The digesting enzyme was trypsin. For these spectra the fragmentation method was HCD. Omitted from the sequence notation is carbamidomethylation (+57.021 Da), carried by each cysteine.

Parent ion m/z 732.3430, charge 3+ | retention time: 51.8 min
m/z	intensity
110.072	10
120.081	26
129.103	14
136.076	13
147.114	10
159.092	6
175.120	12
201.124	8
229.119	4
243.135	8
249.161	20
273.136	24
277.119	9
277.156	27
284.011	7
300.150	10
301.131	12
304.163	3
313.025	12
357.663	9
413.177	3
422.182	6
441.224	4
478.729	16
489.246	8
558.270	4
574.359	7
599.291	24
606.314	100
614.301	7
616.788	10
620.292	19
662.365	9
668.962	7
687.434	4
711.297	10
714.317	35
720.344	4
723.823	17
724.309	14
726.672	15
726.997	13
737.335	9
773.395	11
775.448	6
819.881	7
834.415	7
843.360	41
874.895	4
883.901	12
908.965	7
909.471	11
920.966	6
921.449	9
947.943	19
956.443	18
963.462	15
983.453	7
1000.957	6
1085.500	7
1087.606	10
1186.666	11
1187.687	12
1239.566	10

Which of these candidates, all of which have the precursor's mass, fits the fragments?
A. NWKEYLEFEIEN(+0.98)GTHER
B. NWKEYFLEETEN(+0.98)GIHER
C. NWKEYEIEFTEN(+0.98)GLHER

Answer: A
Per candidate, the matched b and y ions number 21 for A, 12 for B and 13 for C.

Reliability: 0.99
Ions assigned: immonium H at 110.072 | immonium F at 120.081 | immonium Y at 136.076 | immonium W at 159.092 | y1 at 175.120 | internal LE at 243.135 | internal YL-CO at 249.161 | a2 at 273.136 | internal EF at 277.119 | internal YL at 277.156 | y5^2 at 300.150 | b2 at 301.131 | y2 at 304.163 | y6^2 at 357.663 | y7-H2O^2 at 413.177 | y7^2 at 422.182 | y3 at 441.224 | y8^2 at 478.729 | b4 at 558.270 | y5 at 599.291 | y10^2 at 616.788 | b9^2 at 620.292 | y6 at 714.317 | p-NH3^3 at 726.672 | b6 at 834.415 | y7 at 843.360 | y14-H2O^2 at 874.895 | y14^2 at 883.901 | y15^2 at 947.943 | y8 at 956.443 | b7 at 963.462 | y9 at 1085.500 | b9 at 1239.566